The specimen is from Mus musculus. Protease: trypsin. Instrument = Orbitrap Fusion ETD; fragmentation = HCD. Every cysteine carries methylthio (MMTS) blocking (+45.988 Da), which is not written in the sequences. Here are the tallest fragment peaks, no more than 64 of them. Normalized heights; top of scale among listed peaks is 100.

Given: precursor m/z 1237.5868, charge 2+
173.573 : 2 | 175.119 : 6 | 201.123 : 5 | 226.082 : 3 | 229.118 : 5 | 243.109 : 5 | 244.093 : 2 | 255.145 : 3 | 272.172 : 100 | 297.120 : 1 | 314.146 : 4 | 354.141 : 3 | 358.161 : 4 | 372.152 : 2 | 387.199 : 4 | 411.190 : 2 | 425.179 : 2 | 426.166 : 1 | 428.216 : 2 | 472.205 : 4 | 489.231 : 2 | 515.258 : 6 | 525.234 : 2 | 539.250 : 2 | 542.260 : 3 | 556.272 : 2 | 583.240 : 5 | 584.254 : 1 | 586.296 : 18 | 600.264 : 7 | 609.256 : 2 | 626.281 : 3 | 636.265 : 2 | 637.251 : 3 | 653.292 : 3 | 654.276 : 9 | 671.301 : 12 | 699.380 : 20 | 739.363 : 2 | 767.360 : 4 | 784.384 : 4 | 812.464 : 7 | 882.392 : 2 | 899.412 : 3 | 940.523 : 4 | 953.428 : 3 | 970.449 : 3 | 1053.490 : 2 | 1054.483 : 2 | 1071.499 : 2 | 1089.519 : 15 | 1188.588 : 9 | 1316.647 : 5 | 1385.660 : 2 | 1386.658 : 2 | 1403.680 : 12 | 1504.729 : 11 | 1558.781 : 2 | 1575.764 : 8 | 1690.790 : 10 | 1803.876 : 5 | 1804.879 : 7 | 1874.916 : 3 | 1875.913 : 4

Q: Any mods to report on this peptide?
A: Nope.

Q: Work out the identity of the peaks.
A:
- 175.119: y1
- 201.123: a2
- 226.082: internal EN-18
- 229.118: b2
- 243.109: internal NQ
- 244.093: internal EN
- 255.145: y2-17
- 272.172: y2
- 314.146: internal NQA
- 354.141: internal ENQ-18
- 358.161: b3
- 372.152: internal ENQ
- 387.199: y3
- 428.216: internal QALD
- 472.205: b4
- 515.258: y4
- 583.240: b5-17
- 586.296: y5
- 600.264: b5
- 653.292: b6-18
- 654.276: b6-17
- 671.301: b6
- 699.380: y6
- 767.360: b7-17
- 784.384: b7
- 812.464: y7
- 882.392: b8-17
- 899.412: b8
- 940.523: y8
- 953.428: b9-17
- 970.449: b9
- 1053.490: b10-18
- 1071.499: b10
- 1089.519: y9
- 1188.588: y10
- 1316.647: y11
- 1385.660: b13
- 1386.658: y12-17
- 1403.680: y12
- 1504.729: y13
- 1575.764: y14
- 1690.790: y15
- 1803.876: y16
- 1804.879: y16 iso1
- 1874.916: y17
- 1875.913: y17 iso1

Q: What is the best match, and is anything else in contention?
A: DLENQALDATSQVCQILAQDPR
Confidence in the match: 0.99
Other contenders: n/a

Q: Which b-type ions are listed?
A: b2, b3, b4, b5, b6, b7, b8, b9, b10 and b13.